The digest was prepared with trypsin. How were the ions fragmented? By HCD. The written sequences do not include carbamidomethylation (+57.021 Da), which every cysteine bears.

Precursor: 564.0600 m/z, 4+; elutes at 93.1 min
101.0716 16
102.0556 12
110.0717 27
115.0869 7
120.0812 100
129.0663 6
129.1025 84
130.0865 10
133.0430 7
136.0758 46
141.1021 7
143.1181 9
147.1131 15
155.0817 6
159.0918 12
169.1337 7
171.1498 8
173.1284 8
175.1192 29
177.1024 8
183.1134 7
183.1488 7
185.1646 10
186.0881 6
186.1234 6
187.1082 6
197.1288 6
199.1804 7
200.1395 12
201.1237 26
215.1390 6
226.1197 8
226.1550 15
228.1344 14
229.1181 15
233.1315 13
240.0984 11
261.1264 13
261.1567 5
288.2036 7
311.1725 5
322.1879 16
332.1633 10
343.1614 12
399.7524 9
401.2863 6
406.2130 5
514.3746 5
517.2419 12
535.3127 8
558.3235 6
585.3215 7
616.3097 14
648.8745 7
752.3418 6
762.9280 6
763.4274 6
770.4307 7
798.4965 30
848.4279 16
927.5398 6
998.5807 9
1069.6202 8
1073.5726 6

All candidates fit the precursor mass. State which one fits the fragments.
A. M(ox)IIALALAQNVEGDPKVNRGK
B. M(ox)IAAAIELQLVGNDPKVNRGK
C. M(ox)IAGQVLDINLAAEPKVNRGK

Answer: C
Matched b and y ions stand at 5 for A, 6 for B and 13 for C.

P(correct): 90%
Fragment annotation: 101.0716 (imm Q) | 102.0556 (imm E) | 129.1025 (y1-18) | 130.0865 (y1-17) | 147.1131 (y1) | 186.1234 (y2-18) | 187.1082 (y2-17) | 197.1288 (b2-64) | 233.1315 (a2) | 261.1264 (b2) | 332.1633 (b3) | 343.1614 (internal DIN) | 399.7524 (y7^2) | 517.2419 (b5) | 535.3127 (y10^2) | 616.3097 (b6) | 648.8745 (y12^2) | 762.9280 (y14^2) | 763.4274 (y14^2+i) | 798.4965 (y7) | 927.5398 (y8) | 998.5807 (y9) | 1069.6202 (y10)